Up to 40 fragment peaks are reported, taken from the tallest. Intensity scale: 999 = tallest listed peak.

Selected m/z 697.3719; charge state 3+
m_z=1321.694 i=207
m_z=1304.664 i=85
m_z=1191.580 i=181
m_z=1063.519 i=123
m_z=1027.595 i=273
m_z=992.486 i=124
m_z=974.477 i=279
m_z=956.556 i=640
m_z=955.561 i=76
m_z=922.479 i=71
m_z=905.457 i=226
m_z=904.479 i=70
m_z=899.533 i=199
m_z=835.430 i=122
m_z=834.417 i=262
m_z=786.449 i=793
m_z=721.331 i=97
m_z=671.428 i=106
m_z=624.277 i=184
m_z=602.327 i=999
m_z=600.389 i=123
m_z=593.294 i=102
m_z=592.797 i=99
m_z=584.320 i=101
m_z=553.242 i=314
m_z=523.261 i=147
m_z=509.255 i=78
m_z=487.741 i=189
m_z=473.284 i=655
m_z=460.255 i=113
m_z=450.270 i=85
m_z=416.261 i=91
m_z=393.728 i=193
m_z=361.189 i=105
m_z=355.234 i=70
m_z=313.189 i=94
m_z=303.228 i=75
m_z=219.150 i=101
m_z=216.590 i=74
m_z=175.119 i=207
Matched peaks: 175.119 = y1 | 416.261 = y3 | 473.284 = y4 | 602.327 = y5 | 786.449 = y6 | 393.728 = y6++ | 899.533 = y7 | 450.270 = y7++ | 956.556 = y8 | 1027.595 = y9 | 509.255 = b5 | 624.277 = b6 | 721.331 = b7 | 834.417 = b8 | 905.457 = b9 | 992.486 = b10 | 1063.519 = b11 | 1191.580 = b13 | 1304.664 = b14 | 584.320 = y5-H2O | 974.477 = b10-H2O | 313.189 = int. AAGL | 355.234 = int. GLK[Propionyl] | 553.242 = int. PGPWD
ID: APGPWDPLASAAGLK[Propionyl]EGGK[Propionyl]R
P(correct): 90%
Modifications: propionylation on K15 and propionylation on K19; Formula: C94H148N26O28; Precursor error: -0.8 ppm; Share of listed intensity explained: 78%; Cleavages seen: 14 of 19; Precursor neutral mass: 2089.094 Da; Residues whose order the peaks leave open: A1-W5, G18-K19

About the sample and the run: Species: Homo sapiens. Experimental condition: strain: U2OS; material: cells (histone gel bands from total extract). Digestion of the proteins employed trypsin. The peptide ions were fragmented by HCD; the mass spectrometer was Q Exactive HF.